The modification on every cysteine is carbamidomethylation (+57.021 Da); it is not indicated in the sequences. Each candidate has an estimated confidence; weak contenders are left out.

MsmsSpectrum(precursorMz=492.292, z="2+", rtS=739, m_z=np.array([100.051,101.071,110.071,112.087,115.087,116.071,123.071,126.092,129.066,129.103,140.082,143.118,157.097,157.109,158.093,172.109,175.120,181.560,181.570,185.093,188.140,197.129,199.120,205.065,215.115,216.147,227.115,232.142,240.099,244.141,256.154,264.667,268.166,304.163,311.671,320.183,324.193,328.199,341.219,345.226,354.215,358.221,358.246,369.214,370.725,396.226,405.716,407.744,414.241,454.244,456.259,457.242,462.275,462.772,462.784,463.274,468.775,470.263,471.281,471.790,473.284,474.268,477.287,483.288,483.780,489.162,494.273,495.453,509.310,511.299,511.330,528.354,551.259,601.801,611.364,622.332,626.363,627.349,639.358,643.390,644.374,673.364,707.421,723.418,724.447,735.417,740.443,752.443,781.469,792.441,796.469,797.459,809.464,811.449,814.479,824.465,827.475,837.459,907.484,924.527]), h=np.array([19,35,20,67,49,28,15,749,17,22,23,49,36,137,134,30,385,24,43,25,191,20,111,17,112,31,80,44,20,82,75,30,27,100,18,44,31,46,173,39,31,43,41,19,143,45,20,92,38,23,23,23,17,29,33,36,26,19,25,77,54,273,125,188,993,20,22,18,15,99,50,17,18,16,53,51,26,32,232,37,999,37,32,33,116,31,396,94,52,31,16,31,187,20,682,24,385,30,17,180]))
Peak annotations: 175.12 is y1 +R, 232.14 is y2 +G, 345.23 is y3 +I, 473.28 is y4 +Q, 643.39 is y5 +K[Acetyl], 740.44 is y6 +P, 370.73 is y6 2+, 827.48 is y7 +S, 414.24 is y7 2+, 244.14 is b2 +RS, 511.30 is b4 +PK[Acetyl], 256.15 is b4 2+, 639.36 is b5 +Q, 320.18 is b5 2+, 752.44 is b6 +I, 809.46 is b7 +G, 157.11 is y1-H2O, 158.09 is y1-NH3, 215.12 is y2-NH3, 328.20 is y3-NH3, 456.26 is y4-NH3, 626.36 is y5-NH3, 723.42 is y6-NH3, 227.12 is b2-NH3, 494.27 is b4-NH3, 622.33 is b5-NH3, 311.67 is b5-NH3 2+, 735.42 is b6-NH3, 792.44 is b7-NH3, 216.15 is a2, 611.36 is a5, 724.45 is a6, 781.47 is a7, 483.29 is precursor-H2O 2+, 483.78 is precursor-NH3 2+, 157.10 is int. SP-CO, 185.09 is int. SP, 268.17 is int. PK[Acetyl], 396.23 is int. PK[Acetyl]Q, 509.31 is int. PK[Acetyl]QI, 101.07 is immonium Q, 112.09 is immonium R-NH3, 126.09 is immonium K(ac)-NH3, 143.12 is immonium K(ac)
Top hit: RSPK[Acetyl]QIGR, 0.99
PTMs: acetylation on K4; Calculated monoisotopic mass: 982.5672 Da; Backbone bonds with an ion: 7 of 7; Source protein: Transcriptional modulator WTM1 (WTM1, Q12363); Residues: 396-403; Residues whose order the peaks leave open: none

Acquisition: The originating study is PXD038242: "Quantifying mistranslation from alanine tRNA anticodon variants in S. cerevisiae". The sample analysed here came from Saccharomyces cerevisiae. Recorded for this sample: material: cells; medium: medium lacking leucine and uracil. The proteins underwent trypsin digestion. The instrument in this experiment was Orbitrap Eclipse; ions were fragmented by HCD.